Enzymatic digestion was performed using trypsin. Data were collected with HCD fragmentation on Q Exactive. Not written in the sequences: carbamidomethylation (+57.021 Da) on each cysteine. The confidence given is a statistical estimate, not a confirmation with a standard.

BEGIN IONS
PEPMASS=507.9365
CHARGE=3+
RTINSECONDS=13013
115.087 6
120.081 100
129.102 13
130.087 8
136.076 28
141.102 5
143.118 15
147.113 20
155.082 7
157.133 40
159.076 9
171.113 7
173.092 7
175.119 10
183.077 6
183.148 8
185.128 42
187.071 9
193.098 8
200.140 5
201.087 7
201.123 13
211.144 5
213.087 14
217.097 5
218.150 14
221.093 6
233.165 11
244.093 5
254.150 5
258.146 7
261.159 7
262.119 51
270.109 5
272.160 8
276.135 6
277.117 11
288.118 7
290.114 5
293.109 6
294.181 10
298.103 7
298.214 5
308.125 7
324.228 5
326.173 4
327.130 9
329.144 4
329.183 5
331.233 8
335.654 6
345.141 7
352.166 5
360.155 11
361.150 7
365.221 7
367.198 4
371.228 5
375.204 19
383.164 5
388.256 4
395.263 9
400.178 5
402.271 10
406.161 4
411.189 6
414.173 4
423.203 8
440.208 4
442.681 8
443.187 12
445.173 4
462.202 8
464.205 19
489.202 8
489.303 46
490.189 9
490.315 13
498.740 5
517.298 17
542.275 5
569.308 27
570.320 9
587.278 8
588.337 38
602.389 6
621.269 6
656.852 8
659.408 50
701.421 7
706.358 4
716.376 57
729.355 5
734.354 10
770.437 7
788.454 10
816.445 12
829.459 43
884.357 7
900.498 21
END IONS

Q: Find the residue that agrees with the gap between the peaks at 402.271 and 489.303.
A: Gap 87.032: serine (S), residue mass 87.032.

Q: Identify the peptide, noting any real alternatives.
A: FNIPDFEGLSALAK
Est. probability: 0.99

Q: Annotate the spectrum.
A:
147.113: y1
218.150: y2
331.233: y3
402.271: y4
489.303: y5
602.389: y6
659.408: y7
788.454: y8
262.119: b2
375.204: b3
587.278: b5
734.354: b6
129.102: y1-H2O
130.087: y1-NH3
200.140: y2-H2O
201.123: y2-NH3
770.437: y8-H2O
706.358: a6
254.150: LSA-H2O internal
258.146: GLS internal
272.160: LSA internal
326.173: IPD internal
329.183: GLSA internal
360.155: PDF internal
120.081: F immonium

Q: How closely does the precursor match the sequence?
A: Expected m/z 507.9364; deviation +0.1 ppm.

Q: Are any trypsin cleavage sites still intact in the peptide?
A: No, none.

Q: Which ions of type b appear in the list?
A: b2, b3, b5 and b6.